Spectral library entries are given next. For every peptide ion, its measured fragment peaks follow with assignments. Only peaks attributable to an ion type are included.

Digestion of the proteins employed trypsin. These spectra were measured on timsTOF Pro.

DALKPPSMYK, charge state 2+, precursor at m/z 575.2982
{722.350, 10000} y6
{850.448, 1605} y7
{625.301, 1078} y5
{840.424, 823} b8
{704.337, 626} y6-H2O
{361.681, 392} y6++
{1003.489, 343} b9
{709.387, 255} b7
{822.419, 233} b8-H2O
{310.174, 213} y2
{812.429, 208} a8
{963.537, 162} y8
{242.188, 123} internal LK
Conf.: 0.99

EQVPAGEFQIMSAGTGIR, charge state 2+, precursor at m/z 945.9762
{1534.758, 10000} y15
{1890.923, 4441} precursor
{792.400, 1307} y8
{258.106, 735} b2
{1180.618, 465} y11
{661.358, 452} y7
{357.173, 405} b3
{1033.542, 383} y10
{503.291, 378} y5
{817.412, 368} y16++
{937.439, 367} precursor-NH3++
{905.473, 305} y9
{1366.681, 287} y13
{345.223, 282} y3
{339.166, 277} b3-H2O
{630.285, 243} internal PAGEFQ
{564.273, 219} b6-H2O
{711.318, 192} b7
{693.315, 189} b7-H2O
{454.227, 159} b4
{1309.657, 135} y12
{329.183, 132} a3
{355.158, 128} internal PAGE
{460.219, 117} internal QIMS
{1437.711, 107} y14
{759.367, 106} y15-NH3++
Conf.: 0.90